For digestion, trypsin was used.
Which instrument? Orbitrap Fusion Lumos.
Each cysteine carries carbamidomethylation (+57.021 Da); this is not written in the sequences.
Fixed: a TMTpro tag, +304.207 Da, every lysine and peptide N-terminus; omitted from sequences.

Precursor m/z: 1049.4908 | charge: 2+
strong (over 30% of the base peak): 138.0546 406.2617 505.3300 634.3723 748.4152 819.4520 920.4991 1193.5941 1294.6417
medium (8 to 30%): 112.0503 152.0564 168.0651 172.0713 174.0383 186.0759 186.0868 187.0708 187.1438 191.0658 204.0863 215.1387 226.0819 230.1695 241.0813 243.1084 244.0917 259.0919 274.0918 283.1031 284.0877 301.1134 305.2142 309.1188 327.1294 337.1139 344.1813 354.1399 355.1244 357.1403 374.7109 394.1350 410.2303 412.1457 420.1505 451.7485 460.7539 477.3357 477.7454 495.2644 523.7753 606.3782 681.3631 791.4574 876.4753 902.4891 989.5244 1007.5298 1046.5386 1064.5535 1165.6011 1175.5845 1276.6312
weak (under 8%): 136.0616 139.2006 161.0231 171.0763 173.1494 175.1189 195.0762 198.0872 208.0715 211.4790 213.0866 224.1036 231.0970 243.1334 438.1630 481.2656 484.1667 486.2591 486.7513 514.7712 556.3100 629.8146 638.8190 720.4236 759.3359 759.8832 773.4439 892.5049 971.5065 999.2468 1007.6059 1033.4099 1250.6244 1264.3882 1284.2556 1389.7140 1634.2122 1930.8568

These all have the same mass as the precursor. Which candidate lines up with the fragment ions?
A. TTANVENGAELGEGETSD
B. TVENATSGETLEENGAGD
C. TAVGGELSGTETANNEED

B = TVENATSGETLEENGAGD. Matched b and y fragment ions: 3 for A, 11 for B and 2 for C.

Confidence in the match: 99%
Fragment matches:
internal-NG 172.0713
internal-NA 186.0868
internal-GE 187.0708
internal-TL-CO 187.1438
y2 191.0658
internal-ET-H2O 213.0866
internal-TL 215.1387
internal-ET 231.0970
internal-EE-H2O 241.0813
internal-NGA 243.1084
internal-LE 243.1334
y3-H2O 244.0917
internal-EE 259.0919
y4-H2O 301.1134
whole tag 305.2142
internal-ETL 344.1813
b1 406.2617
a2 477.3357
b2 505.3300
a3 606.3782
b3 634.3723
a4 720.4236
b4 748.4152
a5 791.4574
b5 819.4520
a6 892.5049
b6-H2O 902.4891
b6 920.4991
b7-H2O 989.5244
b7 1007.5298
b8-H2O 1046.5386
b8 1064.5535
a9 1165.6011
b9-H2O 1175.5845
b9 1193.5941
b10-H2O 1276.6312
b10 1294.6417
b11-H2O 1389.7140